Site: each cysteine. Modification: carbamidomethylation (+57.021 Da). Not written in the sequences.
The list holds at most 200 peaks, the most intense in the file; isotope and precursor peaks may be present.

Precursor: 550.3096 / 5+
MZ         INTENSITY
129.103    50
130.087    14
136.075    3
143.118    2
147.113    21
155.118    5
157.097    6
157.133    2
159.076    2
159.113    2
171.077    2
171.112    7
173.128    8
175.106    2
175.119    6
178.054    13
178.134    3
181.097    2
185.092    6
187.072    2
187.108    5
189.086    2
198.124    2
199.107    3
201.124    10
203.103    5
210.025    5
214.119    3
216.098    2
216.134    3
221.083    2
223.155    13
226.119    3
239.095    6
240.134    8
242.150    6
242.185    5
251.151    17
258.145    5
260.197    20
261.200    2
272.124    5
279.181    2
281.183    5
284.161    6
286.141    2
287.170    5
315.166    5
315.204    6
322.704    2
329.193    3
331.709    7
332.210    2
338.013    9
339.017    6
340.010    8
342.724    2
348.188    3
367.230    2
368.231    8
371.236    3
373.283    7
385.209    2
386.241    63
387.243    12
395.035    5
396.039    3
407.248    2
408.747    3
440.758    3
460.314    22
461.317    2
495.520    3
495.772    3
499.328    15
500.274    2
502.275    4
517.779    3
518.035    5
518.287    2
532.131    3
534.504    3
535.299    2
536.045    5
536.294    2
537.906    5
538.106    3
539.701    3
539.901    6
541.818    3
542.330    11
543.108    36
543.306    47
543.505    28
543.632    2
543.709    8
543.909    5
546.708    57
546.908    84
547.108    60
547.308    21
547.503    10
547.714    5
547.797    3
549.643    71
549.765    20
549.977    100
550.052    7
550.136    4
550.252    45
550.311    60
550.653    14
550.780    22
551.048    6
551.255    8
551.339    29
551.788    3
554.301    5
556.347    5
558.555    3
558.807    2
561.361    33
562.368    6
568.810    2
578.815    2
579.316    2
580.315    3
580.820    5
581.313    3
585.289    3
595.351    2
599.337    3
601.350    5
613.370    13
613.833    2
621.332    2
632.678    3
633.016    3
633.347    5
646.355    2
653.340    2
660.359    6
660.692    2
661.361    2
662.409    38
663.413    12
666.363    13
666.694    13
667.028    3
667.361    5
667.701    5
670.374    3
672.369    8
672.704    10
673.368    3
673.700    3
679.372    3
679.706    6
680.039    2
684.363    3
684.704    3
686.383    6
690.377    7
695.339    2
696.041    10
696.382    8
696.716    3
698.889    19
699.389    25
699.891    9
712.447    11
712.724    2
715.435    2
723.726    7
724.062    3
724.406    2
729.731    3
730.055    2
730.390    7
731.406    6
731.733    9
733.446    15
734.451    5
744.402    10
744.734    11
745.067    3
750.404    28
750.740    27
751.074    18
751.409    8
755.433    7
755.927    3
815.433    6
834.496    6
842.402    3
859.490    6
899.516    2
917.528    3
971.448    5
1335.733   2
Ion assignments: 147.113 y1 +K, 260.197 y2 +L, 373.283 y3 +I, 460.314 y4 +S, 561.361 y5 +T, 281.183 y5 2+, 662.409 y6 +T, 331.709 y6 2+, 733.446 y7 +A, 367.230 y7 2+, 834.496 y8 +T, 1335.733 y13, 679.372 y19 3+, 731.406 y21 3+ +GV, 750.404 y22 3+ +G, 216.134 b2 +KS, 315.204 b3 +V, 386.241 b4 +A, 499.328 b5 +I, 556.347 b6 +G, 613.370 b7 +G, 712.447 b8 +V, 407.248 b9 2+ +T, 755.433 b15 2+, 672.369 b20 3+, 696.041 b21 3+ +A, 729.731 b22 3+ +T, 129.103 y1-H2O, 130.087 y1-NH3, 242.185 y2-H2O, 322.704 y6-H2O 2+, 715.435 y7-H2O, 408.747 y8-H2O 2+, 917.528 y9-H2O, 198.124 b2-H2O, 199.107 b2-NH3, 368.231 b4-H2O, 595.351 b7-H2O, 546.708 prec-H2O 5+, 546.908 prec-NH3 5+, 550.311 prec 5+, 143.118 int(VA-CO), 157.097 int(GV), 159.113 int(SV-CO), 171.077 int(TS-H2O), 171.112 int(VA), 173.128 int(VT-CO), 175.106 int(TT-CO), 185.092 int(TT-H2O), 187.108 int(SV), 189.086 int(TS), 201.124 int(VT), 203.103 int(TT), 214.119 int(GGV), 216.098 int(TN), 240.134 int(SVA-H2O), 242.150 int(AIG), 258.145 int(SVA), 315.166 int(VTN), 261.200 y2 13C, 332.210 y6 2+ 13C, 387.243 b4 13C, 461.317 y4 13C, 547.108 prec-NH3 5+ 13C, 547.308 prec-NH3 5+ 13C2, 562.368 y5 13C, 663.413 y6 13C, 672.704 b20 3+ 13C, 679.706 y19 3+ 13C, 680.039 y19 3+ 13C2, 734.451 y7 13C, 750.740 y22 3+ 13C, 751.074 y22 3+ 13C2, 751.409 y22 3+ 13C3
Best hit: KSVAIGGVTNNDKKPTTTTTATTSILK
How sure: 99%
Chemical formula: C117H207N33O42 | Theoretical neutral mass: 2746.5076 Da | Precursor mass error: +1.4 ppm | Matched intensity: 49% | Taxon: Dictyostelium discoideum

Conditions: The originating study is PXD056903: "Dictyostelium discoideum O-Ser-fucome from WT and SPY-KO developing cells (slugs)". The sample under study is from Dictyostelium discoideum. Sample details: strain: AX3; genotype: wild type; treatment: immunoprecipitation with anti-O-Ser-fucose antibody; extract: anti-FOS immunoprecipitate. Proteins were proteolysed with trypsin. Fragment spectra were generated by HCD and measured on Q Exactive Plus.